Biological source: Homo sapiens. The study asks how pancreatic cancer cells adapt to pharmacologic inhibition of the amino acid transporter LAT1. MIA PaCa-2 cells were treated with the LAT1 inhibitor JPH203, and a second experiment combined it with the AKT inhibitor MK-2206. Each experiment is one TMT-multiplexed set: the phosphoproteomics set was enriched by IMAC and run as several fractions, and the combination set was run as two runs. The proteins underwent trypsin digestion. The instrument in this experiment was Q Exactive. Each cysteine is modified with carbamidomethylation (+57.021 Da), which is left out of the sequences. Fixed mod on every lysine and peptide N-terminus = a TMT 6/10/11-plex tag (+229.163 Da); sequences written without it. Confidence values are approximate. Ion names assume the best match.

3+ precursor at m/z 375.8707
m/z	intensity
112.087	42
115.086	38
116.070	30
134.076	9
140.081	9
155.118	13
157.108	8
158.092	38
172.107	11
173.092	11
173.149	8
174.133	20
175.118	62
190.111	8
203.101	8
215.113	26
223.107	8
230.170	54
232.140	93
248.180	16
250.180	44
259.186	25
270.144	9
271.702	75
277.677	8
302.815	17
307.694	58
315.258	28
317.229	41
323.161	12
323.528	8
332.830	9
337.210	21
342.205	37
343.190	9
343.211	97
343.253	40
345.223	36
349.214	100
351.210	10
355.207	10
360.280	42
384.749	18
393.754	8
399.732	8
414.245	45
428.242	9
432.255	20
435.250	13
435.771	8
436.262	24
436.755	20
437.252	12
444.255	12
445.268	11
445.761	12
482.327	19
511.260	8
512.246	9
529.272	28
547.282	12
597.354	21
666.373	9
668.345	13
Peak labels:
Imm-R-NH3: 112.087
y1-H2O: 157.108
y1-NH3: 158.092
y1: 175.118
y2-NH3: 215.113
cleaved tag: 230.170
y2: 232.140
b2^2+: 250.180
b3^2+: 307.694
a1: 315.258
b4-H3PO4^2+: 342.205
y6-H3PO4^2+: 343.190
precursor-H3PO4^3+: 343.211
b1: 343.253
y3: 345.223
y4-H3PO4: 414.245
b2-NH3: 482.327
y5-H3PO4: 529.272
b3-NH3: 597.354
Putative peptide: LRDS(ph)LGR [99%]
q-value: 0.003; Observed mass: 1124.590 Da